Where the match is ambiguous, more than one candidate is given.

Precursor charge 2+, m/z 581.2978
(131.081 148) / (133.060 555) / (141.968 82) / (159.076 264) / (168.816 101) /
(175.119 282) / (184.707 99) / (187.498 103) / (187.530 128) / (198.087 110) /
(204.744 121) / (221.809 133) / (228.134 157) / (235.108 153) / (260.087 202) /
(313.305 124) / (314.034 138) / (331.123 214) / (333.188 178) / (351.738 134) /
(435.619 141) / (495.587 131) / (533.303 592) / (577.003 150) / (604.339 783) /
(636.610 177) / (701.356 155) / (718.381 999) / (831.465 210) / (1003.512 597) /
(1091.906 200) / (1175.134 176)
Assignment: ASGDLNASLGTR
Certainty: near certain
Modified residues: none; Formula: C46H80N16O19; Calculated mass: 1160.5786 Da; Precursor mass error: +2.1 ppm; Explained intensity: 63%; Backbone bonds with an ion: 7 of 11; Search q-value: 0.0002; Residues the ladder does not order: A1-S2, G3-D4, S8-L9, G10-T11
Interpreted peaks: y1 +R (175.119), y3 +GT (333.188), y5 +SL (533.303), y6 +A (604.339), y7 +N (718.381), y8 +L (831.465), y10 +GD (1003.512), b2 +AS (159.076), b4 +GD (331.123), y7-NH3 (701.356), b3-H2O (198.087), a2 (131.081), internal LN (228.134), internal SGD (260.087)

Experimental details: Organism(s): Candidatus Thiodictyon syntrophicum str. Cad16. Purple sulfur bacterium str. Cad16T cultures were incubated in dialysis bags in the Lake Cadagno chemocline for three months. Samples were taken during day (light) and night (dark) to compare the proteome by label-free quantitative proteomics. Conditions of this sample: strain: Cad16T; genome: GCA_002813775.1; material: cells from in situ dialysis bag culture; medium: autotrophic Pfennig's medium II; setting: Lake Cadagno chemocline, in situ. Digestion protease: trypsin. The instrument was Q Exactive, and the fragmentation method was HCD.